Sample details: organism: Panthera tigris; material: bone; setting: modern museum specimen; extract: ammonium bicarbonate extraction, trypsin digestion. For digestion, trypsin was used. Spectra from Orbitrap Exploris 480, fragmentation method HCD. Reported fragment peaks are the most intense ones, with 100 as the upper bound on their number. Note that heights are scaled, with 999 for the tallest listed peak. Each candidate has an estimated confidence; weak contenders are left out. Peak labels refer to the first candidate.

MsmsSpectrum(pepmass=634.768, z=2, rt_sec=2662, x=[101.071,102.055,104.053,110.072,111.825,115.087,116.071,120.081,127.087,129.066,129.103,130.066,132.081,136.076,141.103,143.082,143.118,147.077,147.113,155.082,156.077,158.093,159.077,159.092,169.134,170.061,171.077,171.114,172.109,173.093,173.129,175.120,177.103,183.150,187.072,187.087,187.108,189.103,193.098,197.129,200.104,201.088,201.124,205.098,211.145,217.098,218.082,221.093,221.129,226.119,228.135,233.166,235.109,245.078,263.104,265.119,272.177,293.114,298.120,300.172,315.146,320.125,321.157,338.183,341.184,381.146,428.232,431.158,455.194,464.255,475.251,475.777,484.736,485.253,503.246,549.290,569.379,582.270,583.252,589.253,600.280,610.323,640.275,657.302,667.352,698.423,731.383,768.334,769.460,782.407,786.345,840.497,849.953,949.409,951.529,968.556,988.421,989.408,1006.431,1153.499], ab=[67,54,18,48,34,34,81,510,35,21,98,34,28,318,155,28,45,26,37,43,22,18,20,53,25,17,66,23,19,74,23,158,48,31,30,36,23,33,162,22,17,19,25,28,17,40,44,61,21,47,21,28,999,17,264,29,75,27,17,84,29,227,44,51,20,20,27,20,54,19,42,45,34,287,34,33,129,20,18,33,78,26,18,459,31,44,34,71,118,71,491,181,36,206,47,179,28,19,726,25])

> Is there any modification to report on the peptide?
No modification to report.

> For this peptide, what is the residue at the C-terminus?
Arginine (R)

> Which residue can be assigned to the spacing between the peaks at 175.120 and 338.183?
Spacing 163.063 -> tyrosine (Y), residue mass 163.063.

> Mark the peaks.
175.120  y1 +R
338.183  y2 +Y
485.253  y3 +F
600.280  y4 +D
657.302  y5 +G
786.345  y6 +E
949.409  y7 +Y
1006.431  y8 +G
1153.499  y9 +F
263.104  b2 +DF
320.125  b3 +G
158.093  y1-NH3
321.157  y2-NH3
582.270  y4-H2O
583.252  y4-NH3
640.275  y5-NH3
768.334  y6-H2O
988.421  y8-H2O
989.408  y8-NH3
235.109  a2
159.077  internal-EG-CO
177.103  internal-FG-CO
187.072  internal-EG
193.098  internal-GY-CO
205.098  internal-FG
221.093  internal-GY
265.119  internal-YE-CO
293.114  internal-YE
102.055  imm E
120.081  imm F
136.076  imm Y

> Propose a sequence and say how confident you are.
DFGYEGDFYR
Reliability: secure